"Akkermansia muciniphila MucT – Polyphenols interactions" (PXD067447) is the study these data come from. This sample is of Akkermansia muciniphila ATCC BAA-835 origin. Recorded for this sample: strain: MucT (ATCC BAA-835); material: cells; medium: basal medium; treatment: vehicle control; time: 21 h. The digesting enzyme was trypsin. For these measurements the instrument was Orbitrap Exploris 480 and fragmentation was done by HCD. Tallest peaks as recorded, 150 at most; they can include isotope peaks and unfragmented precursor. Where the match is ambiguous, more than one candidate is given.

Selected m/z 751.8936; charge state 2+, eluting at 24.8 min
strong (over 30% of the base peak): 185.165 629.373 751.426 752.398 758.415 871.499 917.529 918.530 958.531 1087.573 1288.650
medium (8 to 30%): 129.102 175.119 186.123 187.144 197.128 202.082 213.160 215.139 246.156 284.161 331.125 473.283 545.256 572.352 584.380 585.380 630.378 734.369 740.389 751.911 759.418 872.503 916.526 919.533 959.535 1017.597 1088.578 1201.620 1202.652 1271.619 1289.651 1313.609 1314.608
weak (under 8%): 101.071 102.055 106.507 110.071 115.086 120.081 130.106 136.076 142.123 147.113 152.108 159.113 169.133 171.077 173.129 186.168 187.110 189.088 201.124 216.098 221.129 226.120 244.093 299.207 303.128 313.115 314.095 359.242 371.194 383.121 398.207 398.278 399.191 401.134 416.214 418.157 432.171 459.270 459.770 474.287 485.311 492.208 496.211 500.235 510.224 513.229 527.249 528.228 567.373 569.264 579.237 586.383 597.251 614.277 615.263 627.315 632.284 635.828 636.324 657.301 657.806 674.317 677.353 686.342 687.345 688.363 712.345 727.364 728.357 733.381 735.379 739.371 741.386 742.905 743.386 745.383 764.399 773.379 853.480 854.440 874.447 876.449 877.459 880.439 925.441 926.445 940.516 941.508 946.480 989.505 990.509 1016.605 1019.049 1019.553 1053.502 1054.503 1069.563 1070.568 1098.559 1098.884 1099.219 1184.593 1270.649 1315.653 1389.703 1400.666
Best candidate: LTSNESLEGVNLAR
Confidence: secure
Modified residues: none
Formula: C62H107N19O24
Mass error: -0.7 ppm
Cleavages seen: 13 of 13
Source protein: Elongation factor P (efp, B2UQH2)
Taxon: Akkermansia muciniphila
Residues the ladder does not order: none
Matched peaks: imm. E (102.06); TS-H2O internal (171.08); SL-CO internal (173.13); y1 (175.12); a2 (187.14); TS internal (189.09); b2-H2O (197.13); SL internal (201.12); SN internal (202.08); b2 (215.14); NE-CO internal (216.10); NE internal (244.09); y2 (246.16); b3-H2O (284.16); TSN internal (303.13); SNE-H2O internal (313.12); SNE internal (331.13); y3 (359.24); y7-NH3²⁺ (371.19); b4-H2O (398.21); b4-NH3 (399.19); b4 (416.21); SNES internal (418.16); TSNE internal (432.17); y4 (473.28); y4 isotope (474.29); b5-H2O (527.25); b5-NH3 (528.23); b5 (545.26); y5 (572.35); b6-H2O (614.28); b6-NH3 (615.26); y6 (629.37); y6 isotope (630.38); b6 (632.28); y12-H2O²⁺ (635.83); y12-H2O²⁺ isotope (636.32); y13-H2O²⁺ (686.34); b7-H2O (727.36); parent-NH3²⁺ (743.39); y7 (758.42); y7 isotope (759.42); y8 (871.50); y8 isotope (872.50); y9-H2O (940.52); y9 (958.53); y9 isotope (959.54); y10-H2O (1069.56); y10-H2O isotope (1070.57); y10 (1087.57); y10 isotope (1088.58); y11-NH3 (1184.59); y11 (1201.62); y12-H2O (1270.65); y12-NH3 (1271.62); y12 (1288.65); y12 isotope (1289.65); y13 (1389.70)